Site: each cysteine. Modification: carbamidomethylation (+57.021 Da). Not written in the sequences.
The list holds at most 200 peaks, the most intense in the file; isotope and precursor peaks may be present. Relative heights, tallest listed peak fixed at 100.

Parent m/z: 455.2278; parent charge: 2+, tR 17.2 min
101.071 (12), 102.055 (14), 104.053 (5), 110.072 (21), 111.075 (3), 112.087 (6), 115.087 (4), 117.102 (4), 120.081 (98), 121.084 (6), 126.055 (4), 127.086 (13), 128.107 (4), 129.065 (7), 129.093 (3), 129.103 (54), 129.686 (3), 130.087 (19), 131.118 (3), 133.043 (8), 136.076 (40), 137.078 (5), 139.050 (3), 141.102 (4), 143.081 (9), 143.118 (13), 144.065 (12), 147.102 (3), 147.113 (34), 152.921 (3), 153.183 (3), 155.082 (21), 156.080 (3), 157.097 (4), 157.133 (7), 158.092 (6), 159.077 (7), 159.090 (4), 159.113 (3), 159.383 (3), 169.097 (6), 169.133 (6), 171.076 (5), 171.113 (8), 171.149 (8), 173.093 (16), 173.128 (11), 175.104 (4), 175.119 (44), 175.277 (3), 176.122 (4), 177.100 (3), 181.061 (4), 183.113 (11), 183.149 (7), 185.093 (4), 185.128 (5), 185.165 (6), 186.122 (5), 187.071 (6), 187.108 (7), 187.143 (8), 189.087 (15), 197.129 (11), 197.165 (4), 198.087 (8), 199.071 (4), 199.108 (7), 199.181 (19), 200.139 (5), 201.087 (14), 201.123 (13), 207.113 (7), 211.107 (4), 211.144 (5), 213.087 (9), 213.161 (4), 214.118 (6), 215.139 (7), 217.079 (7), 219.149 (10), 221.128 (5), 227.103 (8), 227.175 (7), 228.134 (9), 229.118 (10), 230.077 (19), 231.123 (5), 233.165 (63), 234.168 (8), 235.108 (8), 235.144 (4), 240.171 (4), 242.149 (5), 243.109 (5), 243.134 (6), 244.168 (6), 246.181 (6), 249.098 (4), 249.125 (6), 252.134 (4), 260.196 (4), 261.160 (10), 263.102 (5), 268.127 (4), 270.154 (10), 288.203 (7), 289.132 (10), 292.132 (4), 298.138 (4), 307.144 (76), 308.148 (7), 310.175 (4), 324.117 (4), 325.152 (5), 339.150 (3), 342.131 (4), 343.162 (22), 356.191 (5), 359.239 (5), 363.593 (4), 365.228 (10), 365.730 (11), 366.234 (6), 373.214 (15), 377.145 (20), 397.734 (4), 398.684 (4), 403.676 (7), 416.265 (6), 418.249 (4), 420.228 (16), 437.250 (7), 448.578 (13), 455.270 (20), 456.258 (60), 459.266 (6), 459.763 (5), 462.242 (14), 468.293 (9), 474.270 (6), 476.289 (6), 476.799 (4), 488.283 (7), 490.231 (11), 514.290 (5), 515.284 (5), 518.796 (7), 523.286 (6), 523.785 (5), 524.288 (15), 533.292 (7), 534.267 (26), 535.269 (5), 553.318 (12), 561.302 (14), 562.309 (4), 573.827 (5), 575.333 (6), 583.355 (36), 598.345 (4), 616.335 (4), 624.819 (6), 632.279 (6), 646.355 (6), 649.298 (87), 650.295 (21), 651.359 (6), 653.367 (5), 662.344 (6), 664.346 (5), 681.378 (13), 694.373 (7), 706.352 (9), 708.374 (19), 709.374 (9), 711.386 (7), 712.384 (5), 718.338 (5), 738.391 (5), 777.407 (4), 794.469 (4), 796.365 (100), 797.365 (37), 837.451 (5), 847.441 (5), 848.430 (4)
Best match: IFDNICK
Reliability: very strong
Close rivals: none in contention
Elemental formula: C40H64N10O12S | Monoisotopic mass: 908.4426 Da | Share of listed intensity explained: 37% | Bond coverage: 6 of 6 | Observed mass: 908.441 Da
Fragment matches: 120.081 (immonium F), 121.084 (immonium F isotope), 129.103 (y1-H2O), 130.087 (y1-NH3), 133.043 (immonium C(cam)), 147.113 (y1), 233.165 (a2), 234.168 (a2 isotope), 261.160 (b2), 289.132 (y2-H2O), 307.144 (y2), 308.148 (y2 isotope), 325.152 (y5^2), 343.162 (int DNI), 377.145 (int FDN), 398.684 (y6^2), 420.228 (y3), 490.231 (b4), 534.267 (y4), 535.269 (y4 isotope), 649.298 (y5), 650.295 (y5 isotope), 796.365 (y6), 797.365 (y6 isotope)

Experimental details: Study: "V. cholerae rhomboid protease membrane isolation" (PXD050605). Organism(s): Vibrio cholerae O1 biovar El Tor str. N16961. Recorded for this sample: strain: N16961; material: membrane fraction; fraction: gel band 10. Proteolytic enzyme: trypsin. Instrument used: Orbitrap Fusion Lumos.